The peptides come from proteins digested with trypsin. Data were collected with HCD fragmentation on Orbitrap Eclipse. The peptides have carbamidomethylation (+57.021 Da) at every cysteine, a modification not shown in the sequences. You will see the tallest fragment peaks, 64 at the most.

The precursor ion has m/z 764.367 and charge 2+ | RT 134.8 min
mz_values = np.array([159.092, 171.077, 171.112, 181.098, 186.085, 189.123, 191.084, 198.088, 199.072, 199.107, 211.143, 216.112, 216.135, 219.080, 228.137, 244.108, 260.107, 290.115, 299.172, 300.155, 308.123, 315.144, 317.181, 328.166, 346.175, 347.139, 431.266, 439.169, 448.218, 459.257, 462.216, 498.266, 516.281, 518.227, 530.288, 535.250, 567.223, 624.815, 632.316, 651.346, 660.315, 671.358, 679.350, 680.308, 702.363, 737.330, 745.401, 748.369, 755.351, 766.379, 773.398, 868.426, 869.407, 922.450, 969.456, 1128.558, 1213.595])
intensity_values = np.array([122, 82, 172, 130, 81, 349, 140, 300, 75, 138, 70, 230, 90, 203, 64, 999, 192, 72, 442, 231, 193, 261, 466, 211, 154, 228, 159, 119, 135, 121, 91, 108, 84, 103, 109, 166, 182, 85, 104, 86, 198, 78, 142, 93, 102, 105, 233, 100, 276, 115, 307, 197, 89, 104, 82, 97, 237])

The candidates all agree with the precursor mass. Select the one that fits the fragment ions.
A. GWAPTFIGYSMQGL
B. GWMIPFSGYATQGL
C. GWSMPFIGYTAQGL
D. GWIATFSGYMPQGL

GWAPTFIGYSMQGL (A). A count of matched b and y ions gives 11 for A, 3 for B, 3 for C and 3 for D.

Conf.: near certain
Interpreted peaks:
  189.12 y2
  317.18 y3
  448.22 y4
  535.25 y5
  755.35 y7
  868.43 y8
  1213.60 y11
  244.11 b2
  315.14 b3
  660.32 b6
  773.40 b7
  171.11 y2-H2O
  299.17 y3-H2O
  300.16 y3-NH3
  518.23 y5-NH3
  680.31 y6-H2O
  737.33 y7-H2O
  216.11 a2
  632.32 a6
  745.40 a7
  181.10 int. PT-H2O
  186.09 int. QG
  191.08 int. SM-CO
  199.11 int. PT
  219.08 int. SM
  260.11 int. MQ
  290.12 int. GYS-H2O
  308.12 int. GYS
  328.17 int. PTF-H2O
  346.18 int. PTF
  347.14 int. SMQ
  459.26 int. PTFI
  516.28 int. PTFIG
  159.09 immonium W